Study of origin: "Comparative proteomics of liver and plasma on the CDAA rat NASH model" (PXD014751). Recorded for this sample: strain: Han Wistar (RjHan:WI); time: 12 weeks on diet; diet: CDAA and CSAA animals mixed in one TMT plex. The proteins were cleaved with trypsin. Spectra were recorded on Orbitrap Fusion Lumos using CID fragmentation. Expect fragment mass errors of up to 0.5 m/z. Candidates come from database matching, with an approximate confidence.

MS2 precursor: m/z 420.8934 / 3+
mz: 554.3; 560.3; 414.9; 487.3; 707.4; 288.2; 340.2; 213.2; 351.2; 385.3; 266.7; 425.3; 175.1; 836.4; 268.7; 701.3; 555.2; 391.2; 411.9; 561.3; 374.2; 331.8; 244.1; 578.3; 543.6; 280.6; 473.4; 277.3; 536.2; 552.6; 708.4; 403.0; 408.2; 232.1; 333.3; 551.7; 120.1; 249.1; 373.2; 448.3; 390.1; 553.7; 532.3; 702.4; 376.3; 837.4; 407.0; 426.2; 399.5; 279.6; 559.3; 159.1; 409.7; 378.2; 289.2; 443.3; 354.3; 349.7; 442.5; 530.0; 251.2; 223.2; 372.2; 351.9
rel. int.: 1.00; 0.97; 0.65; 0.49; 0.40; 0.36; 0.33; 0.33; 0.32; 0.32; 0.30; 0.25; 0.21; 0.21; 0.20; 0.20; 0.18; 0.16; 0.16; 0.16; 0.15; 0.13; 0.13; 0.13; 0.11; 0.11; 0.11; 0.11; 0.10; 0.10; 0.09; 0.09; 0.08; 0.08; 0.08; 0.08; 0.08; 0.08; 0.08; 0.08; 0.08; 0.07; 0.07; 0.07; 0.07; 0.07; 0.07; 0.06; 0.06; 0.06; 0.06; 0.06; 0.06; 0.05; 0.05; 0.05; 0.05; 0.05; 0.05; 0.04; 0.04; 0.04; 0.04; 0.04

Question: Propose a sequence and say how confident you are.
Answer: [TMT6plex]-GSWFEHIR, probability 0.99

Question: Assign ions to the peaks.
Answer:
| m/z | ion |
|---|---|
| 175.1 | y1 |
| 288.2 | y2 |
| 425.3 | y3 |
| 213.2 | y3(2+) |
| 554.3 | y4 |
| 701.3 | y5 |
| 351.2 | y5(2+) |
| 374.2 | b2 |
| 560.3 | b3 |
| 707.4 | b4 |
| 354.3 | b4(2+) |
| 836.4 | b5 |
| 487.3 | b6(2+) |
| 408.2 | y3-NH3 |
| 268.7 | y4-H2O(2+) |
| 409.7 | b5-H2O(2+) |
| 532.3 | a3 |
| 414.9 | prec-H2O(3+) |
| 120.1 | immonium F |
| 159.1 | immonium W |
| 426.2 | y3 M+1 |
| 555.2 | y4 M+1 |
| 561.3 | b3 M+1 |
| 702.4 | y5 M+1 |
| 708.4 | b4 M+1 |
| 837.4 | b5 M+1 |